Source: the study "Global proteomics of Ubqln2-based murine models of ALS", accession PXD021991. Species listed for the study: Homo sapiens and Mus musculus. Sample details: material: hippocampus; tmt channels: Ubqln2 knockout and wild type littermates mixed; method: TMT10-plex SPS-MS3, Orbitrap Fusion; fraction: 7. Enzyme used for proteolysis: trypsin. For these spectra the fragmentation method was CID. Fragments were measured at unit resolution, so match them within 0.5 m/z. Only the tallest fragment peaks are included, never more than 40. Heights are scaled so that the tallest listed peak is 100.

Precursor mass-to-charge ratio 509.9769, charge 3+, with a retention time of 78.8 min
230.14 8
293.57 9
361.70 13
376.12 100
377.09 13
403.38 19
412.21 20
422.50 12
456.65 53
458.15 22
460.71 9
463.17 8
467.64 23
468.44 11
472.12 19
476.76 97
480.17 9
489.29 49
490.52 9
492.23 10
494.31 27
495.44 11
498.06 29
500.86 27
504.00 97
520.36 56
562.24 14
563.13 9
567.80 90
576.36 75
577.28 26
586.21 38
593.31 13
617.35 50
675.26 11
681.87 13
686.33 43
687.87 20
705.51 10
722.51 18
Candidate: (tmt)-HILETESLK(tmt)
Confidence: 0.99
Runners-up: nothing close
Chemical formula: C63[13C]8H120N14[15N]2O20
Calculated mass: 1526.9074 Da
Precursor mass error: +1.0 ppm
Explained intensity: 58%
Cleavages seen: 7 of 8
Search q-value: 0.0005
Protein: A-kinase anchor protein 9 (Akap9, Q70FJ1)
Location: 2750-2758
Organism: Mus musculus
Neutral mass: 1526.909 Da
Ion assignments: 361.70 = b4++; 376.12 = y1; 377.09 = y1 iso1; 412.21 = b5++; 476.76 = b6++; 480.17 = b2; 489.29 = y2; 504.00 = p-H2O+++; 520.36 = b7++; 567.80 = b8-H2O++; 576.36 = y3; 577.28 = y3 iso1; 593.31 = b3; 705.51 = y4; 722.51 = b4